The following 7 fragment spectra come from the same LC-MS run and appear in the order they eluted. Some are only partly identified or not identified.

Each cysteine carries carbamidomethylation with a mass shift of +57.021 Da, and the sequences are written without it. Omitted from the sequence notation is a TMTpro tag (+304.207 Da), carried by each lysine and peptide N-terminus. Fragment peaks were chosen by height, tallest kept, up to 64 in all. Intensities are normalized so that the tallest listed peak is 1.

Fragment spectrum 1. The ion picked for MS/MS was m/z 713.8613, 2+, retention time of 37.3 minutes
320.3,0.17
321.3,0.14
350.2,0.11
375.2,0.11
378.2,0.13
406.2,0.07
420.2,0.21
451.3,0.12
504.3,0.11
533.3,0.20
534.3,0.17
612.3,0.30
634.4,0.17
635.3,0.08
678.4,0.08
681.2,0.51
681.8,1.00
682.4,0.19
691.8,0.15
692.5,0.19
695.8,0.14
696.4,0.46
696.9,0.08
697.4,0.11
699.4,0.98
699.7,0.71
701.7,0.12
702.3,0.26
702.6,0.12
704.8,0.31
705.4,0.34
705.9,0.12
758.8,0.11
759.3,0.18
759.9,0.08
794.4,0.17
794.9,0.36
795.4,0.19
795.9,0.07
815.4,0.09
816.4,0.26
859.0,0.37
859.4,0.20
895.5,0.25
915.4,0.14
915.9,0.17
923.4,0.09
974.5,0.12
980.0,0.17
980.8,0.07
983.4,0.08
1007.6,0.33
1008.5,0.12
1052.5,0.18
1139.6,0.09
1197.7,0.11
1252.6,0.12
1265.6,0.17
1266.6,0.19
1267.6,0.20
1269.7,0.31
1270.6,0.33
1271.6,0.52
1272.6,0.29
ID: DTICEESLR
Assignment confidence: probable
Modified residues: only the fixed ones
Monoisotopic mass: 1425.7094 Da
Precursor mass error: -1.0 ppm
From protein: Outer kinetochore KNL1 complex subunit KNL1 (KNL1, Q8NG31)
Taxon: Homo sapiens
Peak labels: 375.2 is y3; 420.2 is b1; 504.3 is y4; 634.4 is b3; 635.3 is b3 iso1; 704.8 is precursor-H2O^2+; 794.4 is b4; 923.4 is b5; 1007.6 is y8; 1008.5 is y8 iso1; 1052.5 is b6; 1139.6 is b7; 1252.6 is b8

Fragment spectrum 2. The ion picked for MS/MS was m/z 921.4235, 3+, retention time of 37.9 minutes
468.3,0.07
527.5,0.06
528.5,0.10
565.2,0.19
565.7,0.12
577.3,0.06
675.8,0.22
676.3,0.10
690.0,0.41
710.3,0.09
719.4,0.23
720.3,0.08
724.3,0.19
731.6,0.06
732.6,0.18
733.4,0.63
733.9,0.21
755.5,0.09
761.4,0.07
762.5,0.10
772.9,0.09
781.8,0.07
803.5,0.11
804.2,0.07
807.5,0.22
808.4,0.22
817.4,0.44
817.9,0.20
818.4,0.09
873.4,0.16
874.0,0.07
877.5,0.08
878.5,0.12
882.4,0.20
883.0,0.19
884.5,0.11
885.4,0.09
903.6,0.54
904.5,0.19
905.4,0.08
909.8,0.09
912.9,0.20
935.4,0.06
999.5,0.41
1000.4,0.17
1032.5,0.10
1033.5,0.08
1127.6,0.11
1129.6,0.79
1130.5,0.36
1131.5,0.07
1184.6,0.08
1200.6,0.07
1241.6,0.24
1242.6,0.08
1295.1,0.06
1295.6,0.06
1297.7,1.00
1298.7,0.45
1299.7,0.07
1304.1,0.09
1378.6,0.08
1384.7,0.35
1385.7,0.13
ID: YTGEEDGAGGHSPAPPQTEECLR
Assignment confidence: secure
Modified residues: only the fixed ones
Monoisotopic mass: 2761.2574 Da
Precursor mass error: -3.2 ppm
From protein: ATP-dependent DNA helicase Q5 (RECQL5, O94762)
Taxon: Homo sapiens
Peak labels: 577.3 is y4; 690.0 is b11^2+; 724.3 is b12-H2O^2+; 733.4 is b12^2+; 755.5 is b4; 761.4 is y13^2+; 772.9 is b13-H2O^2+; 781.8 is b13^2+; 807.5 is y6; 808.4 is b14-H2O^2+; 817.4 is b14^2+; 873.4 is y17-H2O^2+; 882.4 is y17^2+; 884.5 is b5; 935.4 is y7; 999.5 is b6; 1000.4 is b6 iso1; 1032.5 is y8; 1127.6 is b8; 1129.6 is y9; 1130.5 is y9 iso1; 1184.6 is b9; 1200.6 is y10; 1241.6 is b10; 1242.6 is b10 iso1; 1297.7 is y11; 1298.7 is y11 iso1; 1378.6 is b11; 1384.7 is y12; 1385.7 is y12 iso1

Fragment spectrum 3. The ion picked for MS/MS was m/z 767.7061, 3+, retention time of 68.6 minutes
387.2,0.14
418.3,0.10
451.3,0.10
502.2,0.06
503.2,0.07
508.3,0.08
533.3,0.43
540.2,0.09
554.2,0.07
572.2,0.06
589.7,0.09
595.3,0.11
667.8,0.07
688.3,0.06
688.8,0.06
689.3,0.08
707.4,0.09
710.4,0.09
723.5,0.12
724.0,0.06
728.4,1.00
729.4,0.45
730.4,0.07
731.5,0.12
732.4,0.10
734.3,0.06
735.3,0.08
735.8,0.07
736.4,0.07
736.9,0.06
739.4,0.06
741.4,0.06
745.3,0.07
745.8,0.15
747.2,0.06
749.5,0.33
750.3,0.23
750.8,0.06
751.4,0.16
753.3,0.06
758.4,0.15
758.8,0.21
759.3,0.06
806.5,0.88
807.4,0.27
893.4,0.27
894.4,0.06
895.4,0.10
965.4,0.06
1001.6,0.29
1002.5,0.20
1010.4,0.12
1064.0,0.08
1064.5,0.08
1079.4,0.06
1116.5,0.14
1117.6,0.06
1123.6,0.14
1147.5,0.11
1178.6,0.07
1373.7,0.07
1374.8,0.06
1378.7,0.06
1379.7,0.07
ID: ESGGEEWVLDANDSPVHR
Assignment confidence: secure
Modified residues: only the fixed ones
Monoisotopic mass: 2300.0994 Da
Precursor mass error: -1.3 ppm
From protein: Unconventional myosin-IXb (MYO9B, Q13459)
Taxon: Homo sapiens
Peak labels: 503.2 is b2-H2O; 508.3 is y4; 540.2 is b7^2+; 595.3 is y5; 710.4 is y6; 739.4 is b11^2+; 806.5 is y7-H2O; 893.4 is b6; 894.4 is b6 iso1; 895.4 is y8; 1010.4 is y9; 1064.0 is b17^2+; 1079.4 is b7; 1123.6 is y10; 1178.6 is b8

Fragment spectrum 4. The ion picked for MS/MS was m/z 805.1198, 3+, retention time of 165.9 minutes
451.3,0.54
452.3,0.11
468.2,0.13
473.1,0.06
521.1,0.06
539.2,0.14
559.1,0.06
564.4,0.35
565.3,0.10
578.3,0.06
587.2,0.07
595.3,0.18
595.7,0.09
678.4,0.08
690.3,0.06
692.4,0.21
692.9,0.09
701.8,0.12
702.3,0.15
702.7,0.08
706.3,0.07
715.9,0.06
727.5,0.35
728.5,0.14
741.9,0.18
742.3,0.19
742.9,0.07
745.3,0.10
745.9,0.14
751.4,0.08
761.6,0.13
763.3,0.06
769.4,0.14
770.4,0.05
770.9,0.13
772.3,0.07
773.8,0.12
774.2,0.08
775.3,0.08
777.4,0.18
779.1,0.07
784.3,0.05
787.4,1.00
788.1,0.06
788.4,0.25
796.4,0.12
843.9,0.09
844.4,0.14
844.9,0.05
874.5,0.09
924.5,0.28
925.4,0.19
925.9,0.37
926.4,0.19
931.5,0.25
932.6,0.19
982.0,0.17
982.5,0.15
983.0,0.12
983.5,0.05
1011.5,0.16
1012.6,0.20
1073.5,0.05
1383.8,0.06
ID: YPLVFSPQM(+15.99)VGFYIK
Assignment confidence: secure
Modified residues: oxidation on M9
Monoisotopic mass: 2412.3413 Da
Precursor mass error: -1.5 ppm
From protein: Small subunit processome component 20 homolog (UTP20, O75691)
Taxon: Homo sapiens
Peak labels: 451.3 is y1; 452.3 is y1 iso1; 468.2 is b1; 564.4 is y2; 678.4 is b3; 692.4 is b9^2+; 702.3 is y9^2+; 727.5 is y3; 728.5 is y3 iso1; 741.9 is b10^2+; 745.9 is y10^2+; 761.6 is b11-H2O^2+; 777.4 is b4; 844.4 is b12^2+; 874.5 is y4; 924.5 is b5; 925.4 is b5 iso1; 925.9 is b13^2+; 931.5 is y5; 932.6 is y5 iso1; 982.0 is b14^2+; 1011.5 is b6; 1012.6 is y6-H2O; 1383.8 is b9

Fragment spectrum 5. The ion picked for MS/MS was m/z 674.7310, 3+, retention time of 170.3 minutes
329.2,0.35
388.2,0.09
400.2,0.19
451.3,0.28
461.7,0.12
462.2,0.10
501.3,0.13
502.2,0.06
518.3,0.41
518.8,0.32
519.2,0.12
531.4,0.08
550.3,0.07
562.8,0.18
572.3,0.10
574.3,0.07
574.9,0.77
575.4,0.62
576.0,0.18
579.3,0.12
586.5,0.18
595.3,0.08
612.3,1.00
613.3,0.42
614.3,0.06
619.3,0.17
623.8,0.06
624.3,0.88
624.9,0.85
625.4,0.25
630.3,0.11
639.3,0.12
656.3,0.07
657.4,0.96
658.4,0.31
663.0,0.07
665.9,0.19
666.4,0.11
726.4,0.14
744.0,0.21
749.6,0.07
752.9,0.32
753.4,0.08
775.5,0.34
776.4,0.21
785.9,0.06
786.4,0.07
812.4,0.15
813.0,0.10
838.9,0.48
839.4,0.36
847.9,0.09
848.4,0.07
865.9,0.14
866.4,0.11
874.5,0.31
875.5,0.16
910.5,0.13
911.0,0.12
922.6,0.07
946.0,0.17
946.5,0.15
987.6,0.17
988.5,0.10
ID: LLPM(+15.99)FIIVVPGM(+15.99)ISR
Assignment confidence: probable
Modified residues: oxidation on M4 and oxidation on M12
Monoisotopic mass: 2021.1742 Da
Precursor mass error: -1.5 ppm
From protein: Sodium/myo-inositol cotransporter (SLC5A3, P53794)
Taxon: Homo sapiens
Peak labels: 388.2 is y7^2+; 531.4 is b2; 574.9 is b7^2+; 579.3 is y5; 624.3 is y11^2+ or b8^2+; 775.5 is y7 or b4; 874.5 is y8; 875.5 is y8 iso1; 922.6 is b5; 987.6 is y9; 988.5 is y9 iso1

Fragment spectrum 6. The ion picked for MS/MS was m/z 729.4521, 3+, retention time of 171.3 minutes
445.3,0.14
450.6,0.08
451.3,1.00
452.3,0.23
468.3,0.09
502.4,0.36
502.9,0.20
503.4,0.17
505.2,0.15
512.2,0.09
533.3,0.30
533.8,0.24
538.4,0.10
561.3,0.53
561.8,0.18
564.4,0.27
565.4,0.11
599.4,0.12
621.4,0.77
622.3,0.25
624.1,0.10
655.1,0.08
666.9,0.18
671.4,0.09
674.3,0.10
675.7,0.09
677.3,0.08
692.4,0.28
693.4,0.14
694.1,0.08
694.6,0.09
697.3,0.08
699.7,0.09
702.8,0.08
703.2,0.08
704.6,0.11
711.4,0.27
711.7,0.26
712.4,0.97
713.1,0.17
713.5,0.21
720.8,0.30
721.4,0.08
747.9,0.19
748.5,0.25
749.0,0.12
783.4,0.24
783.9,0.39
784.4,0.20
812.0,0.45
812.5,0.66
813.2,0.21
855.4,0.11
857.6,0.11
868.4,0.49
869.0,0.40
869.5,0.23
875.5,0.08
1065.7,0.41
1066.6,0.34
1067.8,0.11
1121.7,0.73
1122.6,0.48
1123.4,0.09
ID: VLLASSFVPIYAGLK
Assignment confidence: secure
Modified residues: only the fixed ones
Monoisotopic mass: 2185.3372 Da
Precursor mass error: -1.2 ppm
From protein: Patatin-like phospholipase domain-containing protein 4 (PNPLA4, P41247)
Taxon: Homo sapiens
Peak labels: 451.3 is y1; 452.3 is y1 iso1; 502.9 is b7-H2O^2+; 533.3 is y7^2+; 561.3 is b8^2+; 564.4 is y2; 565.4 is y2 iso1; 621.4 is y3; 622.3 is y3 iso1; 666.9 is b10^2+; 692.4 is y4; 693.4 is y4 iso1; 747.9 is b11^2+; 783.9 is b12^2+; 812.5 is b13^2+; 855.4 is y5; 868.4 is b14^2+; 875.5 is b6; 1065.7 is y7; 1066.6 is y7 iso1; 1121.7 is b8; 1122.6 is b8 iso1

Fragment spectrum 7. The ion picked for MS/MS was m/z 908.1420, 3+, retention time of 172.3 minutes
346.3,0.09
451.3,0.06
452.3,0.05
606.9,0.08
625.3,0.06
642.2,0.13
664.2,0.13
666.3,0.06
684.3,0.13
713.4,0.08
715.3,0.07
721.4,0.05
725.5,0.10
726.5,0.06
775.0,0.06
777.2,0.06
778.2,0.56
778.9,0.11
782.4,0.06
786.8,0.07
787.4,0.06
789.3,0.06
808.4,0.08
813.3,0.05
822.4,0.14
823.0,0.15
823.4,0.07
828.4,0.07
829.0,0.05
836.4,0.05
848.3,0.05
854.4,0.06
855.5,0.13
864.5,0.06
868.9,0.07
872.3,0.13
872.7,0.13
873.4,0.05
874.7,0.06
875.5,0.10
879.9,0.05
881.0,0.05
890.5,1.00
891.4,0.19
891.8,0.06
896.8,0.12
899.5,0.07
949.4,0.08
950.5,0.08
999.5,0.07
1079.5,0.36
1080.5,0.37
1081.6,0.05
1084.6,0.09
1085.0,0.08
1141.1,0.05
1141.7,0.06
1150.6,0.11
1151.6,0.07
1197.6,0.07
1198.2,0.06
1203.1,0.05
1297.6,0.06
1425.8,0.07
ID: APPWVPAMGFTLAPSLGCFVGSR
Assignment confidence: uncertain
Peak labels: 725.5 is y6; 778.2 is b12-H2O^2+; 782.4 is y7; 823.0 is b13^2+; 855.5 is b5; 999.5 is b17^2+; 1079.5 is y10; 1150.6 is y11; 1151.6 is y11 iso1

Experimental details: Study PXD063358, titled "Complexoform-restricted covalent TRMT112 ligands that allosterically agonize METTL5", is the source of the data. This one is from Homo sapiens. Conditions of this sample: strain: Ramos; material: cells; extract: streptavidin enrichment of probe-labelled proteins (protein-directed ABPP); method: TMT multiplex, MS3, Orbitrap; multiplexed conditions: DMSO or competitors FWG-1A, FWG-1B, FWG-2A, FWG-2B (50 µM, 3 h) followed by alkyne probes FWG-3A, FWG-3B, FWG-4A, FWG-4B (10 µM, 1 h); fraction: 03. Proteolysis: trypsin. Fragmentation used: CID. Fragment masses are of low resolution, good to about 0.5 m/z.